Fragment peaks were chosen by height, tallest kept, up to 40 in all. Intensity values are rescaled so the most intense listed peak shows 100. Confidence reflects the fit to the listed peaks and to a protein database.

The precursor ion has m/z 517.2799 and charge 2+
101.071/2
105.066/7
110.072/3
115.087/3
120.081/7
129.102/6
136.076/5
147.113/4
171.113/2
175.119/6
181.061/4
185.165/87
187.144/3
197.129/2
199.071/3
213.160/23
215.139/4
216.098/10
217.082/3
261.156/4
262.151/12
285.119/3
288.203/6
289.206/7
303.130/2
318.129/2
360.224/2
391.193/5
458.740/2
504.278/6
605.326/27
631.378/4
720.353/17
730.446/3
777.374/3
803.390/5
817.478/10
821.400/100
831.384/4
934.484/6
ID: VITDTLESR, 99%
Modified residues: none | Molecular formula: C43H76N12O17 | Backbone bonds with an ion: 8 of 8 | Protein match: Glutamine--fructose-6-phosphate aminotransferase [isomerizing] (glmS, Q5ZRP4) | Residues: 264-272 | Precursor neutral mass: 1032.545 Da | Residues whose order the peaks leave open: none
Identified fragments:
mz,ion
175.119,y1
185.165,a2
187.144,IT-CO internal
197.129,IT-H2O internal
199.071,TD-H2O internal
213.160,b2
215.139,IT internal
217.082,TD internal
262.151,y2
318.129,TDT internal
391.193,y3
458.740,y8-H2O^2+
504.278,y4
605.326,y5
720.353,y6
803.390,y7-H2O
821.400,y7
934.484,y8

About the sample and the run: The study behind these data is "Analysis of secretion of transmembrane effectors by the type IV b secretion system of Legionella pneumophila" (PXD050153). The sample was obtained from Legionella pneumophila. Proteolytic enzyme: trypsin. Mass spectrometer Q Exactive, fragmentation HCD.